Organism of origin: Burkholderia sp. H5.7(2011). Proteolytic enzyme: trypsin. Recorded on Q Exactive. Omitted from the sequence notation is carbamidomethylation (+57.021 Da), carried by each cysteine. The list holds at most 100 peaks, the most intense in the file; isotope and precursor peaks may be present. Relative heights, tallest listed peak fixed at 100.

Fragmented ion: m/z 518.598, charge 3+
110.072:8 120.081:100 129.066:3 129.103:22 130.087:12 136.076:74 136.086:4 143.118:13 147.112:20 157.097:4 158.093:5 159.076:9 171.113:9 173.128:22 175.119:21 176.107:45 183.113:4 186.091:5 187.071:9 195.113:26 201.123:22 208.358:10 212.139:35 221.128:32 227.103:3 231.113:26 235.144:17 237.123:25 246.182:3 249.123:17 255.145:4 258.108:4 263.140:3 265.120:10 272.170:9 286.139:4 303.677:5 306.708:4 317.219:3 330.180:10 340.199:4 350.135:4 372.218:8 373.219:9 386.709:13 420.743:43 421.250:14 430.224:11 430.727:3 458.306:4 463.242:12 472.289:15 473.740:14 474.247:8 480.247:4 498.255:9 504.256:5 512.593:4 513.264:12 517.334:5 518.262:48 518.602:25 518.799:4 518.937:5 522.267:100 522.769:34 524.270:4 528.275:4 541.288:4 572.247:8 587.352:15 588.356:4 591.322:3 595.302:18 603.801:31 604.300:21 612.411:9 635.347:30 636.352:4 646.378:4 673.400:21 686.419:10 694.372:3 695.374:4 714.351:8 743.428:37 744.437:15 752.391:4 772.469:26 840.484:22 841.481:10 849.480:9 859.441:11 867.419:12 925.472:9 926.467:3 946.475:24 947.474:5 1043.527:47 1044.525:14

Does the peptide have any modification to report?
No reportable modification.

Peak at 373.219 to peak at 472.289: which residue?
The gap comes to 99.070. The residue that fits is valine (V), residue mass 99.068.

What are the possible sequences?
FTVYPSSHYVTPR (prob. 99%)

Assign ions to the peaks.
110.07 = imm(H), 120.08 = imm(F), 136.08 = imm(Y), 158.09 = y1-NH3, 173.13 = internal TV-CO, 175.12 = y1, 183.11 = internal TV-H2O, 201.12 = internal TV, 221.13 = a2, 231.11 = b2-H2O, 235.14 = internal VY-CO, 249.12 = b2, 255.15 = y2-NH3, 263.14 = internal VY, 272.17 = y2, 330.18 = b3-H2O, 373.22 = y3, 386.71 = y6++, 430.22 = y7++, 430.73 = y7++ isotope, 472.29 = y4, 473.74 = y8++, 512.59 = prec-H2O+++, 513.26 = y9-H2O++, 522.27 = y9++, 522.77 = y9++ isotope, 572.25 = internal PSSHY, 603.80 = y10++, 604.30 = y10++ isotope, 635.35 = y5, 636.35 = y5 isotope, 859.44 = y7, 946.48 = y8, 947.47 = y8 isotope, 1043.53 = y9, 1044.53 = y9 isotope

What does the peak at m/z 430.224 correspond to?
The ion observed at m/z 430.224 is y7++. It represents the last 7 residues (SHYVTPR), charge 2+.

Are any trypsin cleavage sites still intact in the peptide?
Missed cleavages: none.